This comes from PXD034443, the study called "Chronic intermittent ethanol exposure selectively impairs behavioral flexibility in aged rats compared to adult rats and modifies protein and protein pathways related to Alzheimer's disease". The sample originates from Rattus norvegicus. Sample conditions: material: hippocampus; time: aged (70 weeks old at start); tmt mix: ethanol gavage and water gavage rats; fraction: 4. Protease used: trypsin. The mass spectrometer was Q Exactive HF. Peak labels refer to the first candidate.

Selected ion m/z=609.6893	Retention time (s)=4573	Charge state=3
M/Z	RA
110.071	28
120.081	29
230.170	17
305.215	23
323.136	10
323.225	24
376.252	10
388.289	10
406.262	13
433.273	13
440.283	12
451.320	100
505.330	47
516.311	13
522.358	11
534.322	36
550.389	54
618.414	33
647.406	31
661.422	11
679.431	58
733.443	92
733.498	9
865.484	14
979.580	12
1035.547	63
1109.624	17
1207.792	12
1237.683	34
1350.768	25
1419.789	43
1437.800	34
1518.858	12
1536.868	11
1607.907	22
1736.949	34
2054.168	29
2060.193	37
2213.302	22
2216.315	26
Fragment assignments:
m/z 451.320: y1
m/z 550.389: y2
m/z 679.431: y3
m/z 406.262: b1
m/z 505.330: b2
m/z 618.414: b3
m/z 733.443: b4
m/z 1035.547: b7
m/z 661.422: y3-H2O
m/z 305.215: tag ion
Match: [TMTpro]-TVIDMNGIEVK[TMTpro]
Estimated probability: 99%
PTMs: a TMTpro tag on the N-terminus and a TMTpro tag on K11
Precursor error: -0.4 ppm
Backbone bonds with an ion: 8 of 10
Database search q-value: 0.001
Source protein: Breakpoint cluster region protein (Bcr, F1LXF1)
Protein positions: 1017-1027
Species: Rattus norvegicus